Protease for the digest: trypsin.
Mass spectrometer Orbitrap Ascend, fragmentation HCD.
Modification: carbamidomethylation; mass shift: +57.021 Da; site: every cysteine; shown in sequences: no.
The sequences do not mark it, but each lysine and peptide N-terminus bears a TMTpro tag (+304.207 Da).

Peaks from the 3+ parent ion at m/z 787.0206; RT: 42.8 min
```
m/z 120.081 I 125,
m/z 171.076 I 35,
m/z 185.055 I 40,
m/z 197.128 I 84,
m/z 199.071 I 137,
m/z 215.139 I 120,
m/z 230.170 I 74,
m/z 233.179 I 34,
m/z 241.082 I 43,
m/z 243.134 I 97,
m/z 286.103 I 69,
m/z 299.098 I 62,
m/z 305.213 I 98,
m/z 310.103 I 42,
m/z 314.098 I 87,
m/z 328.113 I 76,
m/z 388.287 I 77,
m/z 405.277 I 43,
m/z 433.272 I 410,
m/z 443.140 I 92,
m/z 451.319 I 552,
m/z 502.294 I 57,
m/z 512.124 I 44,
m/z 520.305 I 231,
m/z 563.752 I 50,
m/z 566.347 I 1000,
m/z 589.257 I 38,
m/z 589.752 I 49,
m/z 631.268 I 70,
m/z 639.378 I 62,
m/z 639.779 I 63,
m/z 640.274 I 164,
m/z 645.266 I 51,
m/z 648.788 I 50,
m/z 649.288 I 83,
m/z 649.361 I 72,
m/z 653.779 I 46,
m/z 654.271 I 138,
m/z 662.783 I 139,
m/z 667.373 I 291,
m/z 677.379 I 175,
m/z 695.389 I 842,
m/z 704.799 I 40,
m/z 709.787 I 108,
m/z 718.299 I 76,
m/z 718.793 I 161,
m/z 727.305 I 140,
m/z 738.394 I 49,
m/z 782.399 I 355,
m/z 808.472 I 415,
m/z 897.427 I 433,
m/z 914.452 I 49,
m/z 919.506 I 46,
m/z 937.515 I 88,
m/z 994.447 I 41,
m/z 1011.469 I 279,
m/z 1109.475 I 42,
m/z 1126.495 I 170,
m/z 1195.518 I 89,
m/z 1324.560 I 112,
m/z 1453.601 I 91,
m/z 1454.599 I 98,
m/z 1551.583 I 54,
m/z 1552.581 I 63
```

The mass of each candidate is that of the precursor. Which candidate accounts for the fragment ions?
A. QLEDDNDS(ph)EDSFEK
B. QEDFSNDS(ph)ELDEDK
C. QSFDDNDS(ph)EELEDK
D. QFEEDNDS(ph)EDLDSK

Which one? C, QSFDDNDS(ph)EELEDK. Matched fragment ions of the b and y series: 3 for A, 4 for B, 13 for C and 2 for D.

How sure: 99%
What each peak is: 451.319: y1; 566.347: y2; 695.389: y3; 808.472: y4; 937.515: y5; 433.272: b1; 520.305: b2; 667.373: b3; 782.399: b4; 897.427: b5; 1011.469: b6; 1126.495: b7; 1551.583: b10; 677.379: y3-H2O; 919.506: y5-H2O; 502.294: b2-H2O; 649.361: b3-H2O; 994.447: b6-NH3; 1109.475: b7-NH3; 1195.518: b8-H3PO4; 1324.560: b9-H3PO4; 1453.601: b10-H3PO4; 405.277: a1; 639.378: a3; 215.139: internal EL-CO; 243.134: internal EL; 120.081: imm. F; 305.213: tag ion; 1454.599: b10-H3PO4 M+1; 1552.581: b10 M+1